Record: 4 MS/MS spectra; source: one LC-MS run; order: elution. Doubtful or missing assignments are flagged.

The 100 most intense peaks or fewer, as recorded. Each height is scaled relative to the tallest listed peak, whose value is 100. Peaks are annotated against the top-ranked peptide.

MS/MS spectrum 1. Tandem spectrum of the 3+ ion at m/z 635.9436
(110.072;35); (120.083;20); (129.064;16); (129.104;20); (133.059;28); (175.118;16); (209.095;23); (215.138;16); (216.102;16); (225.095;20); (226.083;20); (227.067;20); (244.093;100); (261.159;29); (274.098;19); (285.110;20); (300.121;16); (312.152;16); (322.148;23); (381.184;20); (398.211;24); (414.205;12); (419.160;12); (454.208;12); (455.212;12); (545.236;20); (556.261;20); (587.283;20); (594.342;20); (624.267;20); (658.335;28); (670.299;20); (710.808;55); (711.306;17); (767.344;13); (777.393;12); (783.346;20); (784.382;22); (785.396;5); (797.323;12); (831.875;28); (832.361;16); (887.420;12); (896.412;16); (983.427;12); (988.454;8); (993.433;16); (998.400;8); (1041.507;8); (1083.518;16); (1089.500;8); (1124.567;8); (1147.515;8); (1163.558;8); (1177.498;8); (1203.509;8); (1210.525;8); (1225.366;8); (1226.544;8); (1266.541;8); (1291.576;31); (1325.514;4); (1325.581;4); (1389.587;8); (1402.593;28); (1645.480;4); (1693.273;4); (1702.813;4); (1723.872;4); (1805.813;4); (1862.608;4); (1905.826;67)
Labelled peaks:
244.093  b(2)
1905.826  parent
710.808  y(10)(2+)
110.072  imm. H
261.159  y(2)
658.335  y(5)
831.875  y(12)(2+)
1402.593  y(10)-18
398.211  y(3)
381.184  y(3)-17
129.104  y(1)-18
226.083  b(2)-18
227.067  b(2)-17
594.342  y(5)-64
711.306  y(10)(2+) M+1
216.102  a(2)
1266.541  y(8)
Top candidate: DQLEPGC(+305.07)SILM(+15.99)HNK
Conf.: 35%
Alternatives: -

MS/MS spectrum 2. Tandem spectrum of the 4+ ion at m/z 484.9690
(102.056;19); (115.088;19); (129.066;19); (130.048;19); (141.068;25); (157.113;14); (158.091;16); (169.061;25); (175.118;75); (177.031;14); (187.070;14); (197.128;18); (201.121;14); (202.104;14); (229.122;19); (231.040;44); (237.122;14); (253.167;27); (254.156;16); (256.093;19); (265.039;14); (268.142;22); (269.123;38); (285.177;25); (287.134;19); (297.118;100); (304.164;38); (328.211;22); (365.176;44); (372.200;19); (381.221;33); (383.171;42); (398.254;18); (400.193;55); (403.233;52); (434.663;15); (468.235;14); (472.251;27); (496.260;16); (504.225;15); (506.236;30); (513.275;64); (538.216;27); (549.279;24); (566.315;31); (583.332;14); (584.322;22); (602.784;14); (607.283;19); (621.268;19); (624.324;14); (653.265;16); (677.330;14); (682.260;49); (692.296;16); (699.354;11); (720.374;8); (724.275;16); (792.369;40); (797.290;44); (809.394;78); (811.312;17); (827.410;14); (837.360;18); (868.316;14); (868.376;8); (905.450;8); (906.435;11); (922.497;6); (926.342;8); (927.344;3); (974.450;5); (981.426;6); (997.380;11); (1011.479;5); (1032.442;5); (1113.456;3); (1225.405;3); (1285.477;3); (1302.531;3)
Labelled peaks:
297.118  b(3)-18
809.394  b(7)-18
175.118  y(1)
403.233  y(3)
304.164  y(2)
566.315  b(5)-18
169.061  b(2)-18
584.322  b(5)
102.056  a(1)
287.134  a(3)
398.254  QLR internal
811.312  y(4)
158.091  y(1)-17
827.410  b(7)
187.070  b(2)
997.380  y(6)
926.342  y(5)
922.497  b(8)-18
927.344  y(5) M+1
Top candidate: EGQLRQDLADC(+305.07)VER
Conf.: 90%
Alternatives: -
Calculated mass: 1935.8415 Da

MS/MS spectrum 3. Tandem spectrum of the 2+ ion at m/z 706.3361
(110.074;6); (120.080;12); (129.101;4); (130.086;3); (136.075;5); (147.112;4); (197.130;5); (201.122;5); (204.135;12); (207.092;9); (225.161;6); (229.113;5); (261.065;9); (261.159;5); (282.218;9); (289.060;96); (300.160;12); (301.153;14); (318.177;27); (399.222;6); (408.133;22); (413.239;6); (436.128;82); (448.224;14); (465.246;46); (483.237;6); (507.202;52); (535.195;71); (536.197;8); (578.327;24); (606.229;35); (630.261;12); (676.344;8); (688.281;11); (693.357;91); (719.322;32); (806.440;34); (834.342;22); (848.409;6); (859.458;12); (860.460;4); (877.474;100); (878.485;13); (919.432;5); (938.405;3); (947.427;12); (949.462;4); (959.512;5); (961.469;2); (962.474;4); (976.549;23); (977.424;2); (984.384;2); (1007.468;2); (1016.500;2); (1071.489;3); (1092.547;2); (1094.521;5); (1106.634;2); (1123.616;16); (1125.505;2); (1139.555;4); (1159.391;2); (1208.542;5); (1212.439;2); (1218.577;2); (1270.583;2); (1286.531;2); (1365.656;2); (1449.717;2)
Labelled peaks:
877.474  y(8)
289.060  b(2)
693.357  y(6)
436.128  b(3)
535.195  b(4)
507.202  a(4)
465.246  y(4)
606.229  b(5)
806.440  y(7)
719.322  b(6)
318.177  y(3)
578.327  y(5)
976.549  y(9)
834.342  b(7)
408.133  a(3)
1123.616  y(10)
448.224  y(4)-17
301.153  y(3)-17
878.485  y(8) M+1
859.458  y(8)-18
947.427  b(8)
120.080  imm. F
204.135  y(2)
261.065  a(2)
536.197  b(4) M+1
110.074  imm. H
399.222  VAID internal
413.239  AIDI internal
261.159  IF internal
1208.542  b(10)
919.432  a(8)
959.512  y(9)-17
860.460  y(8)-18 M+1
129.101  y(1)-18
147.112  y(1)
130.086  y(1)-17
Top candidate: C(+47.98)HFVAIDIFNGK
Conf.: 65%
Alternatives: C(+47.98)HFVALDIFNGK - 20%

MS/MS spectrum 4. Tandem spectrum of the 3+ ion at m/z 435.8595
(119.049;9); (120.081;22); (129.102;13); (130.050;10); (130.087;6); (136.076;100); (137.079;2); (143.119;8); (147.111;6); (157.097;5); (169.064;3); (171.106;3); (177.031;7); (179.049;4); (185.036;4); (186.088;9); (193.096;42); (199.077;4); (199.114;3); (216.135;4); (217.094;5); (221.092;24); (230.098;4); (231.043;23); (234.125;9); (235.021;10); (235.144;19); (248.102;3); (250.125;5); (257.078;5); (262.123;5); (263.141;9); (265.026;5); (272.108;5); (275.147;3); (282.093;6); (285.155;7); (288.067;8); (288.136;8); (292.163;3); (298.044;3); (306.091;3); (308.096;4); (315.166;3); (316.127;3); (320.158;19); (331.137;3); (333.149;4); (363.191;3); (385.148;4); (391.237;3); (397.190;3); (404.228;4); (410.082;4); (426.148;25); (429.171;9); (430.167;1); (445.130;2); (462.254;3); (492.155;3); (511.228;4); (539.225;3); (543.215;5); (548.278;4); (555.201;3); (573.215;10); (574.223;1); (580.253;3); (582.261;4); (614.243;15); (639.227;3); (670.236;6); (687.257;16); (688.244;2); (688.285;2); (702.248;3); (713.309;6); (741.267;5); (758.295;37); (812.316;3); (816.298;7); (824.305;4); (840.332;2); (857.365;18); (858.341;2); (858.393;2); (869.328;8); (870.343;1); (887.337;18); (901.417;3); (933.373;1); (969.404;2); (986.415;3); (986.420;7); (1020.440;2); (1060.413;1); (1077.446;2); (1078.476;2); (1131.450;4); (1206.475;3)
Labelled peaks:
136.076  imm. Y
120.081  imm. F
320.158  b(3)
887.337  y(5)
129.102  a(2)
816.298  y(4)
285.155  VAN internal
130.087  y(1)-17
147.111  y(1)
157.097  b(2)
702.248  y(3)
555.201  y(2)
986.415  y(6)
1206.475  y(8)
292.163  a(3)
137.079  imm. Y M+1
Top candidate: VGYVANFC(+305.07)K
Conf.: 30%
Alternatives: -

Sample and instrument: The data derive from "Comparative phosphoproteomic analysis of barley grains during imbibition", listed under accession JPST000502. The proteins underwent trypsin digestion. The peptides were measured on TripleTOF 5600.